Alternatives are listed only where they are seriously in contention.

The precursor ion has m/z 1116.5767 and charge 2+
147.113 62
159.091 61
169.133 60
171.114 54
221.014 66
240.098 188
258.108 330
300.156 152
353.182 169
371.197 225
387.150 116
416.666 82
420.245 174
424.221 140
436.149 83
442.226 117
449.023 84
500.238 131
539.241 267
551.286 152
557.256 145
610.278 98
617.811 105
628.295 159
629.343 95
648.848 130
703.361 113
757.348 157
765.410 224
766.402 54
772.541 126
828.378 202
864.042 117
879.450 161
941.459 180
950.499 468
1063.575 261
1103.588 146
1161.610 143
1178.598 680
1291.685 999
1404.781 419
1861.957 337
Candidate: EQIADAEALLDIANTLMSSVK
Chance of being right: 0.99
Chemical formula: C95H162N24O35S; Theoretical neutral mass: 2231.1355 Da; Precursor mass error: +1.5 ppm; Intensity explained: 80%; Cleavages seen: 16 of 20; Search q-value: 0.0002; Measured neutral mass: 2231.139 Da; Order not shown by the fragments: E1-Q2, T15-L16, S18-V20
Assignments: 147.11: y1, 240.10: b2-18, 258.11: b2, 300.16: int IAD, 353.18: b3-18, 371.20: b3, 387.15: int ADAE, 420.25: y4, 424.22: b4-18, 442.23: b4, 539.24: b5-18, 551.29: y5, 557.26: b5, 610.28: b6-18, 628.30: b6, 757.35: b7, 765.41: y7, 828.38: b8, 879.45: y8, 941.46: b9, 950.50: y9, 1063.58: y10, 1178.60: y11, 1291.69: y12, 1404.78: y13, 1861.96: y18

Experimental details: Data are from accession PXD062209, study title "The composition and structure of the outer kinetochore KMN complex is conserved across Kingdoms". The sample was sourced from Arabidopsis thaliana. Sample details: material: cell suspension culture; extract: GSrhino affinity purification, on-bead digest. The protease used was trypsin. Mass spectrometer: Q Exactive.